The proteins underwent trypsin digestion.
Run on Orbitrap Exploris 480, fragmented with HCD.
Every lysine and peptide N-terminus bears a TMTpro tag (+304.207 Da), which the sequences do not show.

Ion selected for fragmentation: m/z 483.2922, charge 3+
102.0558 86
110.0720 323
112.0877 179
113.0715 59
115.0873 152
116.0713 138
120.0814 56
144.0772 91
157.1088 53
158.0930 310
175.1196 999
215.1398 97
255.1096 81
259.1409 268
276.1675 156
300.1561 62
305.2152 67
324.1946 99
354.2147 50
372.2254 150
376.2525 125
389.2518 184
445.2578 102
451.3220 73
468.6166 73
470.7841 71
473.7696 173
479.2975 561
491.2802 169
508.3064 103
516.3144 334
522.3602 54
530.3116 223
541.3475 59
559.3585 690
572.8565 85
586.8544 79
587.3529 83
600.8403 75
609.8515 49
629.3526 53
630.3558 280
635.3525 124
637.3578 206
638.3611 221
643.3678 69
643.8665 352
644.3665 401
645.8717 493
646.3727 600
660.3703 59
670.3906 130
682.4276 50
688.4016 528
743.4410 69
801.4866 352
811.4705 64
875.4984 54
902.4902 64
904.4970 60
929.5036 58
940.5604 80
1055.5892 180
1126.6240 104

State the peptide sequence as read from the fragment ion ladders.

Taking the precursor at m/z 483.2922 with its charge of 3+, we get a neutral mass of 1446.855 Da.

Here is the y series, read from the C-terminus and starting from water plus a proton (19.018):
y1 175.1196: +156.1018 = R
y2 276.1675: +101.0479 = T
y3 389.2518: +113.0843 = L/I
y5 559.3585: +170.1067 = maybe A + V, or G + L/I; order not shown
y6 688.4016: +129.0431 = E
y7 801.4866: +113.0850 = L/I
Between the last y ion and the whole peptide (MH+): 646.38 = maybe R + W, after taking off the terminal +304.21; order not shown

b ions, from the N-terminus, starting at a proton (1.007):
b1 376.2525: +375.2452 = A with the terminal +304.21
b2 491.2802: +115.0277 = D

Given the precursor mass, the b ion at 491.2802 and the y ion at 801.4866 break bonds that are 156.10 apart: R

What the steps support is ADRLE[170.1067]LTR; they leave the rest open. I and L are not distinguished.

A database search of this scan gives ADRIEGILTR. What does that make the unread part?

170.1067 Da is GI, whose residues add up to 170.106.
Total: 1446.848 Da calculated, 1446.855 Da from the precursor.

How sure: 0.99
Assigned peaks:
175.12,y1+
559.36,y5+
479.30,y8++
688.40,y6+
801.49,y7+
158.09,y1-NH3+
630.36,b3-NH3+
259.14,y2-NH3+
530.31,b7++
389.25,y3+
1055.59,y9-NH3+
112.09,imm. R-NH3
473.77,b6++
491.28,b2+
276.17,y2+
372.23,y3-NH3+
670.39,y6-H2O+
376.25,b1+
445.26,b5++
324.19,b3++
215.14,internal LT
102.06,imm. E
587.35,b8++ isotope
940.56,y8-NH3+
586.85,b8++
470.78,y8-NH3++
743.44,b4-NH3+
305.22,cleaved tag
300.16,internal IEG
541.35,y5-H2O+
929.50,b6-NH3+
157.11,y1-H2O+